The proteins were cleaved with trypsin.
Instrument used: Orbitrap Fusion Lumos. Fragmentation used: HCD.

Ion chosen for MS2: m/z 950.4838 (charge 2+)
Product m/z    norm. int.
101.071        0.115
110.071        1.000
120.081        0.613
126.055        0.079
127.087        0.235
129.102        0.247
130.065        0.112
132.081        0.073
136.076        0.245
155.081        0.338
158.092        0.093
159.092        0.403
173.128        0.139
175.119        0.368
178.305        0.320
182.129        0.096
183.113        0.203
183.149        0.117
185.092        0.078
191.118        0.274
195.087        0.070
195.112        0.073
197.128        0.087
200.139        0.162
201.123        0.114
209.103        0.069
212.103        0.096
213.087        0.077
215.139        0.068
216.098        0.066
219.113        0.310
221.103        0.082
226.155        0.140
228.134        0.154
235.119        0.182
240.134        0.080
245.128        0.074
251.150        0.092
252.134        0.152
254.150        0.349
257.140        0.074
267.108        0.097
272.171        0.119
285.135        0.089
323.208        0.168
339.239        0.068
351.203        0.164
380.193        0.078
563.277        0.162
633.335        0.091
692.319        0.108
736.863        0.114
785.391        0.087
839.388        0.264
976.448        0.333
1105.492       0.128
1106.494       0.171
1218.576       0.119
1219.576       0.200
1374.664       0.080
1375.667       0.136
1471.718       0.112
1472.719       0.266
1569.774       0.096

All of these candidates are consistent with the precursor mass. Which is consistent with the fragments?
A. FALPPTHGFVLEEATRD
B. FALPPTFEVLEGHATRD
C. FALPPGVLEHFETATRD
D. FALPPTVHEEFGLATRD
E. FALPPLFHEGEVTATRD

Selected: C, FALPPGVLEHFETATRD. Matched b and y ions per candidate: 3 for A, 3 for B, 9 for C, 3 for D and 4 for E.

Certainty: 99%
Identified fragments:
- y5, 563.277
- y6, 692.319
- y7, 839.388
- y8, 976.448
- y9, 1105.492
- y10, 1218.576
- y12, 1374.664
- y13, 1471.718
- b2, 219.113
- a2, 191.118
- PPG internal, 252.134
- PGV internal, 254.150
- PPGV internal, 351.203
- LEH internal, 380.193
- PGVLEH internal, 633.335
- H immonium, 110.071
- F immonium, 120.081
- y9 isotope, 1106.494